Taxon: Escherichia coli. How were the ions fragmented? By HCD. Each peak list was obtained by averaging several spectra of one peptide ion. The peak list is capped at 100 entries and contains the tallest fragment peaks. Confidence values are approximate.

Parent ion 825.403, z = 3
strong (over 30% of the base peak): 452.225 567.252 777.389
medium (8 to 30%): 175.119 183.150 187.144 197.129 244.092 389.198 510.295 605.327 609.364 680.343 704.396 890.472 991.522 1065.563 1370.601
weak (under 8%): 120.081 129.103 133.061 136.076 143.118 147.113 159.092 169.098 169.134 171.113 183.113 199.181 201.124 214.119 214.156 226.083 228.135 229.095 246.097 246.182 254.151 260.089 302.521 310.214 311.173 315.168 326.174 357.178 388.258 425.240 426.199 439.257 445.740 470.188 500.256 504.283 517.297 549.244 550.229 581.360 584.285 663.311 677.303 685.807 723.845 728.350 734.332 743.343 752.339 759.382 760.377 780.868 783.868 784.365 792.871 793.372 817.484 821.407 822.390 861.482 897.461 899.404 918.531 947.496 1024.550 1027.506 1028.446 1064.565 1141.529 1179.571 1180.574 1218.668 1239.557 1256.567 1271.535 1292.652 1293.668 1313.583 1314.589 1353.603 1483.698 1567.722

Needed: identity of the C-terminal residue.
R, that is, arginine.

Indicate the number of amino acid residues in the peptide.
Its length is 23 residues.

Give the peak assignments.
imm(F) (120.081), imm(Y) (136.076), internal GI-28 (143.118), internal GI (171.113), y1 (175.119), b2 (214.119), internal NE-18 (226.083), internal GGI (228.135), internal NN (229.095), internal NE (244.092), internal PLN[Deamidated] (326.174), y7^2+ (389.198), internal LPLN[Deamidated] (439.257), y8^2+ (445.740), y4 (452.225), y5-17 (550.229), y5 (567.252), y6-17 (663.311), b13-17^2+ (677.303), y6 (680.343), b13^2+ (685.807), b7-18 (734.332), b7 (752.339), y7-17 (760.377), y7 (777.389), b15-18^2+ (783.868), b15-17^2+ (784.365), b15^2+ (792.871), b15^2+ iso1 (793.372), y8 (890.472), b8 (899.404), y9 (991.522), b9 (1028.446), b10 (1141.529), y22-17^2+ (1179.571), y12 (1218.668), b11 (1256.567), b12 (1313.583), b12 iso1 (1314.589), b13 (1370.601), b14 (1483.698), b15-17 (1567.722)

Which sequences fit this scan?
VNNEGTHFELDGGITLPLN[Deamidated]GGYR [very strong]

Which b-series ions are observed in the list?
b2, b7, b8, b9, b10, b11, b12, b13, b14 and b15.